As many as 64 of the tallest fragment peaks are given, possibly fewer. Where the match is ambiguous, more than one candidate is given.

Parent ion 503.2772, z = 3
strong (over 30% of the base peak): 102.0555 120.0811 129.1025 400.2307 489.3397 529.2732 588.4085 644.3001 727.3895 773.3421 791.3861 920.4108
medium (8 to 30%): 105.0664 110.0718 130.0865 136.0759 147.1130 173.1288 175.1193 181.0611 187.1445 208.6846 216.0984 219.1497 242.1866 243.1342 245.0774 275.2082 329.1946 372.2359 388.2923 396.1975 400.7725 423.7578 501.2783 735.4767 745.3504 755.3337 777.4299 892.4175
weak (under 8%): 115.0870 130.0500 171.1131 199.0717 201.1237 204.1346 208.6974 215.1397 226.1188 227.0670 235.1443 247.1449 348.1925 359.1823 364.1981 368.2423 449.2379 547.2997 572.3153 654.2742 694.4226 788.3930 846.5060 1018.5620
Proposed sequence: RTAAEN[Deamidated]EFVTLKK
Match confidence: 99%
Modified residues: deamidation on N6; Error: +3.7 ppm; Backbone bonds with an ion: 10 of 12
Explained peaks: immonium E = 102.06, immonium F = 120.08, y1-H2O = 129.10, y1-NH3 = 130.09, y1 = 147.11, internal-VT-CO = 173.13, internal-TL-CO = 187.14, internal-VT = 201.12, internal-TL = 215.14, internal-FV-CO = 219.15, internal-EN[Deamidated]-H2O = 227.07, internal-LK = 242.19, internal-EN[Deamidated] = 245.08, internal-FV = 247.14, y2 = 275.21, b3 = 329.19, internal-FVT = 348.19, y6^2 = 368.24, a4 = 372.24, y3 = 388.29, b4 = 400.23, y7-H2O^2 = 423.76, y4 = 489.34, a5 = 501.28, b5 = 529.27, y5 = 588.41, b6 = 644.30, y6 = 735.48, a7 = 745.35, b7-H2O = 755.33, b7 = 773.34, y7-H2O = 846.51, a8 = 892.42, b8 = 920.41

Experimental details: The biological source of the sample is Homo sapiens. The sample: material: stimulated saliva; extract: LysC and trypsin digest; method: nano-LC C18 reversed phase, Q Exactive HF, top12 DDA HCD. The digesting enzyme was trypsin. Fragmented using HCD.